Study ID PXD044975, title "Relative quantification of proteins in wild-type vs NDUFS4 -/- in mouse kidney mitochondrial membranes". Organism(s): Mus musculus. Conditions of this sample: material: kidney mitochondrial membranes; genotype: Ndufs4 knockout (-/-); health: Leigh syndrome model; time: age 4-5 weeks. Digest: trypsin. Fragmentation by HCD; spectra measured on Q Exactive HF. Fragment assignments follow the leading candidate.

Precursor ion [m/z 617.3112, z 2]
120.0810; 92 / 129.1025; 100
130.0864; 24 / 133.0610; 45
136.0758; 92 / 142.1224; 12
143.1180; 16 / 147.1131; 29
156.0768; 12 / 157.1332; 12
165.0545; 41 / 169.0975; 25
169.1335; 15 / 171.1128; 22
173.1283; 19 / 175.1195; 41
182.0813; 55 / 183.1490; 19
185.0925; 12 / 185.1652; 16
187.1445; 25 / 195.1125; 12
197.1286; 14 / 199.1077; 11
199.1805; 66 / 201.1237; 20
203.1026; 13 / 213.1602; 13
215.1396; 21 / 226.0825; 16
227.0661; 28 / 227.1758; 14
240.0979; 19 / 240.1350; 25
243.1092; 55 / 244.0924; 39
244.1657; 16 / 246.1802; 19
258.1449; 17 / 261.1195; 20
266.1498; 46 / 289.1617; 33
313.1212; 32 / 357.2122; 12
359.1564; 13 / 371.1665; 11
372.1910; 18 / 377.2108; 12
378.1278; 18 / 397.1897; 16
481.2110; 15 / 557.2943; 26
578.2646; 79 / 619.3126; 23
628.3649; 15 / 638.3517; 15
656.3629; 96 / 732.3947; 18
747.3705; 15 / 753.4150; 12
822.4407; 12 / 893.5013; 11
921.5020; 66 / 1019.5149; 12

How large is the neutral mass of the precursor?
1232.608 Da, where the mass equals 2 times (m/z − 1.00728).

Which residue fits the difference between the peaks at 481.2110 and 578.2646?
Here the gap is 97.0536, a match for proline (P) with its residue mass of 97.0528.

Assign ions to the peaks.
182.0813 is y(1) +Y, 313.1212 is y(2) +M, 481.2110 is y(4) +PA, 578.2646 is y(5) +P, 557.2943 is b(5), 656.3629 is b(6) +V, 753.4150 is b(7) +P, 377.2108 is b(7)²⁺, 921.5020 is b(9) +PA, 638.3517 is b(6)-H2O, 628.3649 is a(6), 266.1498 is int PPA, 397.1897 is int PPAM, 136.0758 is Imm-Y

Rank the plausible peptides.
KAEEVVPPAMY
P(correct): 98%